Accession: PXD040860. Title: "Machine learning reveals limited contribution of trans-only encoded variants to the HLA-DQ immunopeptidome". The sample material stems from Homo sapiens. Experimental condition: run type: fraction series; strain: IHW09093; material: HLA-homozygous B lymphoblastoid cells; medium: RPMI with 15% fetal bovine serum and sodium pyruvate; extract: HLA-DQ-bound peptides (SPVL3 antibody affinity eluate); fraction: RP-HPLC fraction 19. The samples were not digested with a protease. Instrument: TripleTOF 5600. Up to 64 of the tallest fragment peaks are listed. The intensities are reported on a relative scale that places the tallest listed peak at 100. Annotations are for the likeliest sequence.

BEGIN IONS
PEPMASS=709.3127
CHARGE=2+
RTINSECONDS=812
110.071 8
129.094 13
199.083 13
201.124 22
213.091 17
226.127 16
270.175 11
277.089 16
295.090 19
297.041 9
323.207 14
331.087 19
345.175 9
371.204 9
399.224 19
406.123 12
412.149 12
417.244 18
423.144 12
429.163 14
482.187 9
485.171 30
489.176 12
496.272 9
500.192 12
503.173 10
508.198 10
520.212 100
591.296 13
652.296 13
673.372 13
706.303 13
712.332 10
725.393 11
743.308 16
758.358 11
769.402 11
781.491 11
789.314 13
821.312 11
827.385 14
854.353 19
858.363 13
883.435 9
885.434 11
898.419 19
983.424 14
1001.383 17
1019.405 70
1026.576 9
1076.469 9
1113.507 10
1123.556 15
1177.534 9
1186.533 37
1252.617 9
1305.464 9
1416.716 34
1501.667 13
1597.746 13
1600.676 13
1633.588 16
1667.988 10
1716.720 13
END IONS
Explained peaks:
y2 +EM[Oxidation]	295.09
y3 +Q	423.14
y4 +P	520.21
y9	1019.41
b3 +GVI	270.18
b4 +E	399.22
b5 +P	496.27
b7 +DT	712.33
b8 +D	827.39
b9 +A	898.42
b11 +PQ	1123.56
b12 +E	1252.62
y2-H2O	277.09
y3-NH3	406.12
y4-NH3	503.17
y7-H2O	789.31
y9-H2O	1001.38
internal PDTD	429.16
internal PDTDA	500.19
Candidates:
1. GVIEPDTDAPQEM[Oxidation]	99%
Mods: oxidation on M13
Matched intensity: 39%
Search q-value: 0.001